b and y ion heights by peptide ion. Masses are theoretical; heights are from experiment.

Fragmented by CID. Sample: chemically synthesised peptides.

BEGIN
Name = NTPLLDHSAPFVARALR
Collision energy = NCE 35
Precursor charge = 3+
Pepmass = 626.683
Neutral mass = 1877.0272
216.098 ... 3.4 b2+
258.174 ... 0.1 y4++
288.203 ... 0.3 y2+
293.693 ... 0.6 y5++
313.151 ... 0.6 b3+
343.227 ... 0.1 y6++
359.240 ... 0.2 y3+
396.206 ... 0.1 b7++
416.761 ... 0.1 y7++
426.235 ... 1.1 b4+
465.288 ... 1.9 y8++
500.806 ... 2.9 y9++
515.341 ... 0.6 y4+
539.319 ... 1.4 b5+
544.322 ... 5.5 y10++
586.378 ... 2.1 y5+
612.852 ... 14.4 y11++
646.835 ... 0.4 b12++
654.346 ... 0.9 b6+
670.365 ... 16.5 y12++
682.354 ... 0.4 b13++
685.447 ... 0.3 y6+
726.907 ... 14.9 y13++
760.404 ... 0.5 b14++
783.449 ... 10.9 y14++
791.405 ... 0.9 b7+
831.976 ... 100.0 y15++
832.515 ... 100.0 y7+
852.465 ... 1.9 b16++
878.437 ... 0.5 b8+
882.499 ... 0.8 y16++
949.474 ... 0.1 b9+
1000.605 ... 0.1 y9+
1087.637 ... 0.1 y10+
1193.595 ... 0.1 b11+
1224.696 ... 0.1 y11+
END

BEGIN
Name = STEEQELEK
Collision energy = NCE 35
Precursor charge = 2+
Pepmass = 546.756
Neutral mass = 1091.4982
189.087 ... 20.3 b2+
276.155 ... 14.7 y2+
318.130 ... 4.7 b3+
323.674 ... 0.6 y5++
388.195 ... 0.3 y6++
389.239 ... 15.0 y3+
447.172 ... 11.8 b4+
452.717 ... 19.8 y7++
503.240 ... 14.3 y8++
518.282 ... 22.8 y4+
575.231 ... 7.0 b5+
646.341 ... 31.0 y5+
704.273 ... 6.4 b6+
775.383 ... 51.0 y6+
817.357 ... 10.0 b7+
904.426 ... 100.0 y7+
946.400 ... 18.7 b8+
1005.474 ... 0.3 y8+
END

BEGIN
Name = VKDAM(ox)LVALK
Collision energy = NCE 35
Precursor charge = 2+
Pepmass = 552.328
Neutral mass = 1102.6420
228.171 ... 13.1 b2+
260.197 ... 3.9 y2+
272.197 ... 2.0 y5++
281.139 ... 0.2 b5++
331.234 ... 10.6 y3+
337.681 ... 0.2 b6++
343.198 ... 8.1 b3+
345.715 ... 0.6 y6++
381.233 ... 0.1 y7++
387.215 ... 0.5 b7++
414.235 ... 2.0 b4+
422.733 ... 1.3 b8++
430.302 ... 4.6 y4+
479.276 ... 1.3 b9++
502.794 ... 40.5 y9++
543.386 ... 24.9 y5+
561.270 ... 0.6 b5+
674.354 ... 3.3 b6+
690.422 ... 7.0 y6+
761.459 ... 15.0 y7+
773.423 ... 12.2 b7+
844.460 ... 10.3 b8+
876.486 ... 100.0 y8+
957.544 ... 17.3 b9+
1004.581 ... 0.8 y9+
END

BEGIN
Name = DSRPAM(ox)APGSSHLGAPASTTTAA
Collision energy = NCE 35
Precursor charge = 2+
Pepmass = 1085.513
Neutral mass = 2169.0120
359.167 ... 1.7 b3+
363.187 ... 0.1 y4+
456.220 ... 0.2 b4+
464.235 ... 0.9 y5+
527.257 ... 1.6 b5+
537.238 ... 0.1 b11++
549.283 ... 0.3 y12++
551.267 ... 1.3 y6+
605.767 ... 0.4 b12++
622.304 ... 0.5 y7+
636.315 ... 0.6 y14++
662.309 ... 2.4 b13++
674.293 ... 5.0 b6+
690.820 ... 3.8 b14++
713.352 ... 0.6 y16++
719.357 ... 42.5 y8+
726.338 ... 10.2 b15++
745.330 ... 10.0 b7+
774.865 ... 2.4 b16++
790.394 ... 5.4 y9+
810.383 ... 12.6 b17++
822.388 ... 3.4 y18++
842.383 ... 1.2 b8+
847.416 ... 8.7 y10+
853.899 ... 8.8 b18++
899.404 ... 3.4 b9+
904.423 ... 8.4 b19++
906.433 ... 3.0 y20++
954.947 ... 12.2 b20++
960.500 ... 10.9 y11+
984.484 ... 5.2 y21++
986.436 ... 3.8 b10+
1005.471 ... 18.6 b21++
1028.000 ... 100.0 y22++
1040.990 ... 56.0 b22++
1073.468 ... 4.3 b11+
1097.559 ... 3.5 y12+
1184.591 ... 3.6 y13+
1210.527 ... 18.2 b12+
1271.623 ... 2.5 y14+
1323.611 ... 32.7 b13+
1328.644 ... 1.5 y15+
1380.632 ... 10.1 b14+
1425.697 ... 19.7 y16+
1451.670 ... 76.6 b15+
1496.734 ... 4.3 y17+
1548.722 ... 0.8 b16+
1619.760 ... 3.6 b17+
1643.769 ... 1.9 y18+
1706.792 ... 0.9 b18+
1714.807 ... 0.4 y19+
1811.859 ... 4.6 y20+
1908.887 ... 0.1 b20+
END

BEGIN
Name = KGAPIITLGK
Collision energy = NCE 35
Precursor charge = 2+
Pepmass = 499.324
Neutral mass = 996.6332
147.113 ... 1.5 y1+
186.124 ... 5.3 b2+
204.134 ... 9.0 y2+
234.152 ... 0.3 b5++
257.161 ... 5.4 b3+
266.179 ... 0.4 y5++
317.218 ... 6.2 y3+
341.218 ... 0.5 b7++
354.214 ... 0.4 b4+
371.247 ... 5.3 y7++
397.760 ... 0.5 b8++
406.766 ... 3.7 y8++
418.266 ... 14.9 y4+
426.271 ... 0.9 b9++
467.298 ... 5.3 b5+
531.350 ... 7.8 y5+
580.382 ... 10.8 b6+
644.434 ... 3.2 y6+
681.429 ... 8.9 b7+
741.487 ... 52.1 y7+
794.513 ... 16.1 b8+
812.524 ... 13.6 y8+
851.535 ... 12.0 b9+
869.545 ... 100.0 y9+
END

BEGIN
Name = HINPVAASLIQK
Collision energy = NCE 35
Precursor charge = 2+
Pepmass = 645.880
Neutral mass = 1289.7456
251.150 ... 27.1 b2+
275.171 ... 2.4 y2+
316.679 ... 0.5 b6++
330.208 ... 1.1 y6++
352.198 ... 0.3 b7++
365.193 ... 7.2 b3+
388.255 ... 2.5 y3+
395.714 ... 0.5 b8++
415.261 ... 0.2 y8++
452.256 ... 0.5 b9++
462.246 ... 0.4 b4+
463.787 ... 4.8 y9++
501.340 ... 1.9 y4+
508.798 ... 1.0 b10++
520.809 ... 1.1 y10++
561.314 ... 3.3 b5+
572.827 ... 0.4 b11++
577.351 ... 0.7 y11++
588.372 ... 4.9 y5+
632.352 ... 3.6 b6+
659.409 ... 4.7 y6+
703.389 ... 4.2 b7+
730.446 ... 7.7 y7+
790.421 ... 2.0 b8+
829.514 ... 2.2 y8+
903.505 ... 6.8 b9+
926.567 ... 55.6 y9+
1016.589 ... 11.6 b10+
1040.610 ... 100.0 y10+
1144.647 ... 4.7 b11+
1153.694 ... 8.1 y11+
END

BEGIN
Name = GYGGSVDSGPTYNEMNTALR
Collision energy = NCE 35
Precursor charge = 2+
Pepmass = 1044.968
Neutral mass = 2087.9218
359.240 ... 6.7 y3+
422.167 ... 0.9 b5+
460.288 ... 11.2 y4+
521.235 ... 4.1 b6+
574.331 ... 21.8 y5+
606.788 ... 0.9 y10++
636.262 ... 8.8 b7+
683.825 ... 2.6 y12++
705.371 ... 32.1 y6+
723.294 ... 12.3 b8+
727.341 ... 4.4 y13++
780.316 ... 4.2 b9+
834.388 ... 30.3 y15++
834.414 ... 30.3 y7+
877.904 ... 3.4 y16++
934.926 ... 34.6 y18++
948.457 ... 78.1 y8+
978.416 ... 14.5 b11+
1111.520 ... 37.9 y9+
1141.480 ... 7.7 b12+
1212.568 ... 7.8 y10+
1255.523 ... 4.2 b13+
1309.620 ... 94.8 y11+
1366.642 ... 100.0 y12+
1453.674 ... 97.6 y13+
1568.701 ... 84.4 y14+
1629.649 ... 6.9 b16+
1667.769 ... 7.8 y15+
1730.696 ... 2.2 b17+
1801.733 ... 8.2 b18+
END

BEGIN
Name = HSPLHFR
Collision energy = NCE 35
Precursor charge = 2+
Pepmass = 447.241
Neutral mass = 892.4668
175.119 ... 5.0 y1+
218.121 ... 0.4 b4++
225.098 ... 53.9 b2+
286.651 ... 0.6 b5++
286.669 ... 0.6 y4++
322.151 ... 3.3 b3+
322.187 ... 3.3 y2+
335.195 ... 1.5 y5++
378.711 ... 24.0 y6++
435.235 ... 3.0 b4+
459.246 ... 2.9 y3+
572.294 ... 2.4 b5+
572.330 ... 2.4 y4+
669.383 ... 100.0 y5+
719.362 ... 3.5 b6+
756.415 ... 18.8 y6+
END

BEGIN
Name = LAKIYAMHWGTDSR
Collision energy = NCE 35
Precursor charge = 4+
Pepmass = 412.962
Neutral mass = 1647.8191
157.115 ... 2.3 b3++
175.119 ... 0.9 y1+
185.128 ... 2.3 b2+
189.093 ... 0.3 y3++
213.657 ... 0.3 b4++
239.616 ... 0.4 y4++
262.151 ... 19.6 y2+
268.127 ... 0.4 y5++
295.189 ... 2.0 b5++
310.174 ... 0.9 b8+++
313.223 ... 2.9 b3+
330.480 ... 0.1 y8+++
330.708 ... 1.0 b6++
354.159 ... 1.3 y9+++
361.167 ... 4.9 y6++
372.200 ... 2.9 b9+++
377.178 ... 3.7 y3+
391.208 ... 3.3 b10+++
396.228 ... 1.3 b7++
408.514 ... 0.1 y10+++
424.890 ... 1.1 b11+++
426.307 ... 1.4 b4+
429.696 ... 2.0 y7++
446.208 ... 0.8 y11+++
464.757 ... 8.4 b8++
478.226 ... 2.5 y4+
488.907 ... 26.2 y12+++
492.243 ... 0.5 b13+++
495.217 ... 7.5 y8++
512.586 ... 100.0 y13+++
530.735 ... 14.7 y9++
535.247 ... 4.6 y5+
586.308 ... 2.3 b10++
589.371 ... 1.1 b5+
612.267 ... 7.7 y10++
636.832 ... 1.6 b11++
660.408 ... 2.3 b6+
668.809 ... 8.9 y11++
694.345 ... 0.2 b12++
721.326 ... 1.9 y6+
737.861 ... 0.1 b13++
768.375 ... 0.5 y13++
791.448 ... 1.5 b7+
858.385 ... 0.3 y7+
928.507 ... 0.1 b8+
989.426 ... 0.1 y8+
1060.463 ... 0.1 y9+
END

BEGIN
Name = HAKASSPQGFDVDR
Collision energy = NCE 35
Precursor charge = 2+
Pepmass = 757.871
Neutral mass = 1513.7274
290.146 ... 0.9 y2+
337.198 ... 5.8 b3+
340.180 ... 0.4 b7++
389.214 ... 23.6 y3+
404.209 ... 0.3 b8++
408.235 ... 6.6 b4+
418.698 ... 0.1 y7++
467.225 ... 1.5 y8++
495.267 ... 7.3 b5+
504.241 ... 8.8 y4+
506.254 ... 0.7 b10++
554.257 ... 6.5 y10++
582.299 ... 18.1 b6+
589.775 ... 3.3 y11++
613.302 ... 2.6 b12++
651.310 ... 3.4 y5+
653.823 ... 100.0 y12++
670.815 ... 5.2 b13++
679.352 ... 5.8 b7+
689.341 ... 41.0 y13++
708.331 ... 12.1 y6+
807.411 ... 5.8 b8+
836.390 ... 1.9 y7+
864.432 ... 1.4 b9+
933.442 ... 55.4 y8+
1011.501 ... 5.4 b10+
1020.474 ... 27.7 y9+
1107.506 ... 61.2 y10+
1126.528 ... 19.5 b11+
1178.544 ... 73.5 y11+
1225.596 ... 1.8 b12+
1306.639 ... 54.5 y12+
1340.623 ... 26.5 b13+
1377.676 ... 2.9 y13+
END

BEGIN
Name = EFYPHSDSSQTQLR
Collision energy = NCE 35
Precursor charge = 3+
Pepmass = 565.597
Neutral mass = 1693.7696
175.119 ... 3.8 y1+
208.634 ... 0.7 y3++
259.158 ... 16.0 y4++
277.118 ... 3.8 b2+
288.203 ... 20.9 y2+
323.188 ... 16.4 y5++
337.650 ... 0.4 b5++
366.704 ... 7.4 y6++
381.166 ... 0.6 b6++
410.220 ... 3.1 y7++
416.262 ... 33.1 y3+
440.182 ... 0.6 b3+
467.733 ... 2.9 y8++
482.196 ... 0.4 b8++
511.249 ... 2.4 y9++
517.309 ... 100.0 y4+
525.712 ... 7.5 b9++
537.234 ... 1.8 b4+
579.779 ... 6.0 y10++
589.741 ... 3.1 b10++
628.305 ... 70.0 y11++
640.265 ... 3.2 b11++
645.368 ... 33.5 y5+
674.293 ... 2.0 b5+
704.294 ... 1.6 b12++
709.837 ... 39.5 y12++
732.400 ... 5.2 y6+
760.836 ... 0.9 b13++
761.325 ... 1.6 b6+
783.371 ... 2.4 y13++
819.432 ... 2.3 y7+
876.352 ... 0.2 b7+
934.459 ... 0.4 y8+
963.384 ... 0.2 b8+
1021.491 ... 0.3 y9+
1050.416 ... 0.8 b9+
1178.475 ... 0.2 b10+
1255.603 ... 0.2 y11+
END

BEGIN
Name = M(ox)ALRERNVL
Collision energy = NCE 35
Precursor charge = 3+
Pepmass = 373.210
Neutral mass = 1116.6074
132.102 ... 12.7 y1+
219.080 ... 2.8 b2+
231.170 ... 1.5 y2+
251.161 ... 0.3 y4++
309.157 ... 1.0 b5++
315.682 ... 2.3 y5++
332.164 ... 1.5 b3+
345.213 ... 46.1 y3+
387.208 ... 0.7 b6++
393.733 ... 7.0 y6++
444.229 ... 7.3 b7++
450.275 ... 29.2 y7++
485.793 ... 36.2 y8++
488.265 ... 0.2 b4+
493.764 ... 100.0 b8++
501.314 ... 1.6 y4+
617.308 ... 0.2 b5+
630.357 ... 0.5 y5+
END